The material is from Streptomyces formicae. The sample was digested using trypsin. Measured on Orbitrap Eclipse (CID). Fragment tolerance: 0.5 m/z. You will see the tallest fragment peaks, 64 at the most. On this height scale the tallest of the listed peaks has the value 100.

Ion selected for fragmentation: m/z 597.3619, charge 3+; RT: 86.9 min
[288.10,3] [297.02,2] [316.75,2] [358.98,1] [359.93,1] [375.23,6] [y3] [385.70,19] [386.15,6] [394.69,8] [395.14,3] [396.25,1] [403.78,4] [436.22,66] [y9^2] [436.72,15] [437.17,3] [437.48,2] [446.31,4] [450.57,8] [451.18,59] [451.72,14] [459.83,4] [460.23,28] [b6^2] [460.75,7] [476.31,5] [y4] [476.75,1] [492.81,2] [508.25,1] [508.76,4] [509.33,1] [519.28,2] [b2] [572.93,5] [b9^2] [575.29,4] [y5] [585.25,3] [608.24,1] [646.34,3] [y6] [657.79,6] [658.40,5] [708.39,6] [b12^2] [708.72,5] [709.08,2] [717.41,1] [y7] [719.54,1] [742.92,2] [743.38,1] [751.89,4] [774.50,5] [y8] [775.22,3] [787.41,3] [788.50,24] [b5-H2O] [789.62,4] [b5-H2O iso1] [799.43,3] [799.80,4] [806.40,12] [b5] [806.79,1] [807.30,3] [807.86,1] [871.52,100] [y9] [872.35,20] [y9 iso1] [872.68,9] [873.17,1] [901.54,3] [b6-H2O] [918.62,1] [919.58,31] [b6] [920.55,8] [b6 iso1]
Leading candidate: [TMTpro]-TLLSSIPGAAVTSIR
Confidence in the match: 99%
Mass error: +0.3 ppm
Intensity explained: 59%
Protein match: DNA-directed RNA polymerase subunit alpha (rpoA, A0A291QDG2)
Position in protein: 41-55
Taxon: Streptomyces formicae
Order not fixed by the main ion series: T1-L2, L3-S5, S13-R15